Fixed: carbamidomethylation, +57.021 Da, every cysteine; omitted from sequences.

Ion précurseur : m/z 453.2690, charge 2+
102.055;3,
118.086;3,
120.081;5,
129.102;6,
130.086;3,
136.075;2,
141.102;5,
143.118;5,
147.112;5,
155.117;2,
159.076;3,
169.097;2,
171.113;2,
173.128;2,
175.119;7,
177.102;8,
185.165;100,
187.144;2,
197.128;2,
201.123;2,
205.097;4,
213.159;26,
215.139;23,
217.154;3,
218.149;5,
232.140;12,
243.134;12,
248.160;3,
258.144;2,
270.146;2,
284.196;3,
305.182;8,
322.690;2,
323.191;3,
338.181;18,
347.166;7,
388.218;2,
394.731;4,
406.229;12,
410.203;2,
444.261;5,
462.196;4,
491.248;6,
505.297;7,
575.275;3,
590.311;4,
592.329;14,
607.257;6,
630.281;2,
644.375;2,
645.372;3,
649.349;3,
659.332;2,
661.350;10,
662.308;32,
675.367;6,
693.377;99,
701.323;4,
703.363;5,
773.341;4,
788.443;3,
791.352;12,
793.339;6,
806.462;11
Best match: VITSVTGTK
How sure: confident
Monoisotopic mass: 904.5229 Da | Backbone bonds with an ion: 8 of 8 | Protein: Prohibitin (AXG93_673s1370, A0A176WIB1) | Protein positions: 76-84
Marked peaks:
  129.102 y1-H2O
  130.086 y1-NH3
  147.112 y1
  159.076 internal-TG
  173.128 internal-VT-CO
  185.165 a2
  187.144 internal-IT-CO
  197.128 internal-IT-H2O
  201.123 internal-VT
  213.159 b2
  215.139 internal-IT
  248.160 y2
  258.144 internal-VTG
  305.182 y3
  388.218 y4-H2O
  394.731 y8-H2O++
  406.229 y4
  444.261 p-H2O++
  505.297 y5
  592.329 y6
  675.367 y7-H2O
  693.377 y7
  788.443 y8-H2O
  806.462 y8

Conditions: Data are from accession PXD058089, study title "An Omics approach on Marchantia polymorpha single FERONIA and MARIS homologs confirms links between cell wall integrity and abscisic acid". Sample source (organism): Marchantia polymorpha. Peptides were produced with trypsin as the protease. The mass spectrometer used was Q Exactive Plus, with HCD as the fragmentation method.